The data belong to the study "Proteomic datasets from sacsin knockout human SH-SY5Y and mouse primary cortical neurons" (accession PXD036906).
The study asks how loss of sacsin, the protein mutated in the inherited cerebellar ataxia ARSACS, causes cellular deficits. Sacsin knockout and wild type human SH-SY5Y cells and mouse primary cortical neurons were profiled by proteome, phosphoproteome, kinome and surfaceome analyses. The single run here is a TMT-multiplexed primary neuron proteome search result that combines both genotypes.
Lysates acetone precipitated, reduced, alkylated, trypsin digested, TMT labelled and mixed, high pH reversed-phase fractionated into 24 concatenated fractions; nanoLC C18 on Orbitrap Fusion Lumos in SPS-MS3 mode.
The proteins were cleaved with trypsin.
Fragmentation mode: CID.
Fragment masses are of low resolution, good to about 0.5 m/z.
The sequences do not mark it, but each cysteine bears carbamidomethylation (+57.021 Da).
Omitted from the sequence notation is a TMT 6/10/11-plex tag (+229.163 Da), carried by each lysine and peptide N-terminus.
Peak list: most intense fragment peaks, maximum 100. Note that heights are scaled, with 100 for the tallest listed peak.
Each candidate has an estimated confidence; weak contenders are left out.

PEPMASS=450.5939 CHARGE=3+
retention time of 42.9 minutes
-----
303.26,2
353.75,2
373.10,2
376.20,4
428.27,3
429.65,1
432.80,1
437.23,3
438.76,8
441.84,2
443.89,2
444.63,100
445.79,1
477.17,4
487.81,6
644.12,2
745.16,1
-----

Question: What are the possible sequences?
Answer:
- GDLETQTK [0.99]

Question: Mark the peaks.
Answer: 303.26 y3 2+ | 353.75 y4 2+ | 373.10 b5 2+ | 376.20 y1 | 428.27 b6-H2O 2+ | 437.23 b6 2+ | 444.63 prec-H2O 3+ | 477.17 y2 | 487.81 b7 2+ | 644.12 b4 | 745.16 b5

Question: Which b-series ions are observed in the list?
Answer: b4, b5, b6 and b7.

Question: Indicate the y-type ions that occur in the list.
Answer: y1, y2, y3 and y4.

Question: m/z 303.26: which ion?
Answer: The identity of the m/z 303.26 peak is y3 2+: the last 3 residues (QTK), charge 2+.